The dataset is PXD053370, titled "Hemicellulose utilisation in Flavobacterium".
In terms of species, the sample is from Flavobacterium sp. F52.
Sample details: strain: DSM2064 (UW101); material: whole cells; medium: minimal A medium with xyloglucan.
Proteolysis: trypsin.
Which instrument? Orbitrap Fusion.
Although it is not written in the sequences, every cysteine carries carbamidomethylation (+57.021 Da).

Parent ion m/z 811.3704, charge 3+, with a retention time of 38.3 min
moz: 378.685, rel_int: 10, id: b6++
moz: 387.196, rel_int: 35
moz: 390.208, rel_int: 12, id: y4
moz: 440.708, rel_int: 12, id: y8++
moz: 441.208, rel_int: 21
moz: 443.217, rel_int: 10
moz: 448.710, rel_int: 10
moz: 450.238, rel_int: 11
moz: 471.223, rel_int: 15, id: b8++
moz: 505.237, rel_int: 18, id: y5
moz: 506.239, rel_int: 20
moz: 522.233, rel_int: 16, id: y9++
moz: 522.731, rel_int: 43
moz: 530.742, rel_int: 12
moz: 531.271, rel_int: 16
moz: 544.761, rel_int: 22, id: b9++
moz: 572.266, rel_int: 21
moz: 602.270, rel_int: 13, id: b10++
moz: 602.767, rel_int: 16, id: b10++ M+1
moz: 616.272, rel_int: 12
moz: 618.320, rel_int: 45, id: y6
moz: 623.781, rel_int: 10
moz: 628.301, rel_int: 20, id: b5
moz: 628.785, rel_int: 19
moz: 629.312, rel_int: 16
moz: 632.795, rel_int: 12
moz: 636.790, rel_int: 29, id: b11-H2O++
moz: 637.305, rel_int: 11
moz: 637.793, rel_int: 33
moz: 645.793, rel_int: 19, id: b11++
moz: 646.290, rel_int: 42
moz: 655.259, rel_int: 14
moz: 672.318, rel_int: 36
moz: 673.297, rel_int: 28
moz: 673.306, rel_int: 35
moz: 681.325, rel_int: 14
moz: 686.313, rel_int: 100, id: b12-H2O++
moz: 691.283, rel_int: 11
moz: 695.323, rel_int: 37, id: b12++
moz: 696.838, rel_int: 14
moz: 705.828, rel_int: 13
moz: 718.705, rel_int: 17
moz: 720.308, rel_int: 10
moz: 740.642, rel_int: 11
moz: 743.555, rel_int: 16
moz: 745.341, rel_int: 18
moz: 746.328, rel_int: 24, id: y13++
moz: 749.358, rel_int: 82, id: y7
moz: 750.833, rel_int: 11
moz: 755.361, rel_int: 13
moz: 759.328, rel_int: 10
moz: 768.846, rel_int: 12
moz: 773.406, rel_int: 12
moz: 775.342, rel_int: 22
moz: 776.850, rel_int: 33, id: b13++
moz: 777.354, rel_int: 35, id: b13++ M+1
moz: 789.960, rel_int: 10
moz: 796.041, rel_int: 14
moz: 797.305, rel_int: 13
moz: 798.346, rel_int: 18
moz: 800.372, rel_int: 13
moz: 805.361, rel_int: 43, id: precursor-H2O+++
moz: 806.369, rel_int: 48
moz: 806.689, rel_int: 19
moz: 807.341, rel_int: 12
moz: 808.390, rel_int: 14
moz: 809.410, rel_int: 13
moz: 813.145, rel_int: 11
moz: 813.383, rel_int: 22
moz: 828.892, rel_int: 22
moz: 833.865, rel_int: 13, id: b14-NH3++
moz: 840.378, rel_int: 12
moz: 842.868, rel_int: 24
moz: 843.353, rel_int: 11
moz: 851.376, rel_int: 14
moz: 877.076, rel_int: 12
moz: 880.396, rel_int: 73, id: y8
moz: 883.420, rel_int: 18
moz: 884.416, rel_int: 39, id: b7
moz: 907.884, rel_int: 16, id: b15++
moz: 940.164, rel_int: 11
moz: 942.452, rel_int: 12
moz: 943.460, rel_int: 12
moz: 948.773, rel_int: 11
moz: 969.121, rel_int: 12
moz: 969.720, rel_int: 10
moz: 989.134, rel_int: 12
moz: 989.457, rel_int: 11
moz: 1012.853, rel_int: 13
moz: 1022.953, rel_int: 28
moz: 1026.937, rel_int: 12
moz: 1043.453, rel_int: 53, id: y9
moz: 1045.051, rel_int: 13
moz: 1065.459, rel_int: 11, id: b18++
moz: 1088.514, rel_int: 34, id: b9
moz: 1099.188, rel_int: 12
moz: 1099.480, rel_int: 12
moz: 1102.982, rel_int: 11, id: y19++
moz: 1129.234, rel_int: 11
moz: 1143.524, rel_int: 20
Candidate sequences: {"NIREDQQGFN[Deamidated]SVYMMLDSGAR": "secure"}
Modified residues: deamidation on N10 | Precursor mass error: -0.1 ppm | Cleavages seen: 15 of 20 | Neutral mass: 2431.089 Da | Stretches of unproven order: N1-I2, R3-D5, G19-R21